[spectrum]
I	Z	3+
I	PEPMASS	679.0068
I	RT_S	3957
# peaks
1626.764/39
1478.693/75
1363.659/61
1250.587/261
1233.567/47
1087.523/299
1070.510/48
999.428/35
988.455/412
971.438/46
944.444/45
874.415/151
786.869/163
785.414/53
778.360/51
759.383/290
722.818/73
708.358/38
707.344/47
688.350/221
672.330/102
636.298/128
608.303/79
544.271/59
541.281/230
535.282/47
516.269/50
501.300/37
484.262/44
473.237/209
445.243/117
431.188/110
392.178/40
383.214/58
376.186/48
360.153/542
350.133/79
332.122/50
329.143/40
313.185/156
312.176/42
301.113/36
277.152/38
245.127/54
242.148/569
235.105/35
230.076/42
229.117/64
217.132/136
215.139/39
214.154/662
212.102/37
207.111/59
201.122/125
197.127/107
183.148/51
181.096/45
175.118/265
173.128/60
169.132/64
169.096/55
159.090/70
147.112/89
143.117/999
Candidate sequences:
1. [Carbamidomethyl]-LAAPFDLYVNDAFGTAHR (prob. 70%)
2. anything else (prob. 30%)
Precursor neutral mass: 2033.999 Da
Peak assignments: y1 175.118, y2 312.176, y3 383.214, y4 484.262, y5 541.281, y6 688.350, y7 759.383, y8 874.415, y9 988.455, y10 1087.523, y11 1250.587, y12 1363.659, y13 1478.693, b2 242.148, b3 313.185, b6 672.330, b7 785.414, y11-NH3 1233.567, a1 143.117, a2 214.154, internal-AP 169.096, internal-DL-CO 201.122, internal-PF-CO 217.132, internal-DL 229.117, internal-ND 230.076, internal-PF 245.127, internal-LY 277.152, internal-NDA 301.113, internal-VND 329.143, internal-PFD 360.153, internal-FDL 376.186, internal-DLY 392.178, internal-APFD 431.188, internal-PFDL 473.237, internal-PFDLY 636.298

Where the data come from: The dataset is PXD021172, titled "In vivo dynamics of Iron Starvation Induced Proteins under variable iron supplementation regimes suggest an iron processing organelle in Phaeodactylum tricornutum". Sample species: Phaeodactylum tricornutum. Conditions of this sample: material: cells. Digestion: trypsin. The measurements were made on Q Exactive Plus.